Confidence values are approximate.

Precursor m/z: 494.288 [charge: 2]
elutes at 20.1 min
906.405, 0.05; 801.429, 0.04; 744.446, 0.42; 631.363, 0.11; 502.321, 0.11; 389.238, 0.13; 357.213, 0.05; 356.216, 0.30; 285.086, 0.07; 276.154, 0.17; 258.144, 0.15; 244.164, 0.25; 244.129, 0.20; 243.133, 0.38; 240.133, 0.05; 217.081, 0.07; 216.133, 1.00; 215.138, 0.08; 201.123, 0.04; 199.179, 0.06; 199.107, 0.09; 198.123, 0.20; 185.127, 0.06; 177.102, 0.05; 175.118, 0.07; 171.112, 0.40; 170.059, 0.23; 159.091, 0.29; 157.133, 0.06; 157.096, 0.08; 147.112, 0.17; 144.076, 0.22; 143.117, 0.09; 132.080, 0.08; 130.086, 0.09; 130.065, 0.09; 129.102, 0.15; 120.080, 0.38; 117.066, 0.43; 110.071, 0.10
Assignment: (cam)-SVLELIEK
Reliability: 65%
Other contenders: other, 35%
Measured neutral mass: 986.561 Da
Fragment ions:
| m/z | ion |
|---|---|
| 147.112 | y1 |
| 276.154 | y2 |
| 389.238 | y3 |
| 502.321 | y4 |
| 631.363 | y5 |
| 744.446 | y6 |
| 244.129 | b2 |
| 357.213 | b3 |
| 129.102 | y1-H2O |
| 130.086 | y1-NH3 |
| 258.144 | y2-H2O |
| 117.066 | a1 |
| 216.133 | a2 |
| 215.138 | internal LE-CO |
| 243.133 | internal LE |
| 356.216 | internal LEL |

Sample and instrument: Enzyme: trypsin. The instrument in this experiment was Q Exactive HF; ions were fragmented by HCD.